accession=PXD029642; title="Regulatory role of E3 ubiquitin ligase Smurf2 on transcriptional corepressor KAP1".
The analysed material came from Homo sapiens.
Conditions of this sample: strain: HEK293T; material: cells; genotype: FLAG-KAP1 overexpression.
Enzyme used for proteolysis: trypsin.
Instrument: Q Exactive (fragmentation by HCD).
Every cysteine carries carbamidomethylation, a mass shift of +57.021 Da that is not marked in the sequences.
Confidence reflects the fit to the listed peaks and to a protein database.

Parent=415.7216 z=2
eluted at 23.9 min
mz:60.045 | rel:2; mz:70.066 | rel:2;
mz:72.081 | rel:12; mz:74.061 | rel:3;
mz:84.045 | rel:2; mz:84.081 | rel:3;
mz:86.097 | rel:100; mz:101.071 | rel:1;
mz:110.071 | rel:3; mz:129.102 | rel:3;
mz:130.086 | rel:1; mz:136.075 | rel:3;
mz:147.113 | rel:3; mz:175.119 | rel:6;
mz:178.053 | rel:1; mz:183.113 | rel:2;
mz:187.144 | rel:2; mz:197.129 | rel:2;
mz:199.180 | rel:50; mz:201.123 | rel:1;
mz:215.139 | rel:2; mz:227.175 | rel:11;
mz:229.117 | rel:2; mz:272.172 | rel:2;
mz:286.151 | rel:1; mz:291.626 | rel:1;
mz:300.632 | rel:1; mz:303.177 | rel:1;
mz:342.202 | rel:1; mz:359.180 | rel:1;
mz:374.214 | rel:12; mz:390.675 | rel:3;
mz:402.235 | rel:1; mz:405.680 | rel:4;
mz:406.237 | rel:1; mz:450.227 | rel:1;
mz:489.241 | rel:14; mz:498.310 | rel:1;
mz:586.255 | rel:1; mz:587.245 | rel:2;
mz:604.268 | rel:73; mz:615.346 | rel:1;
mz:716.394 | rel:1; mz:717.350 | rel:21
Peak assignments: y1 = 175.119; y2 = 303.177; y3 = 374.214; y4 = 489.241; y5 = 604.268; y6 = 717.350; y6++ = 359.180; b2 = 227.175; b3 = 342.202; y2-NH3 = 286.151; y5-H2O = 586.255; y5-NH3 = 587.245; a2 = 199.180; internal LD-CO = 201.123; internal LD = 229.117; immonium Q-NH3 = 84.045; immonium L/I = 86.097; immonium Q = 101.071
Top candidate: LLDDAQR (99%)
Molecular formula: C34H59N11O13
Monoisotopic mass: 829.4294 Da
Error: -0.9 ppm
Explained intensity: 83%
Bond coverage: 6 of 6
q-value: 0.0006
Precursor neutral mass: 829.429 Da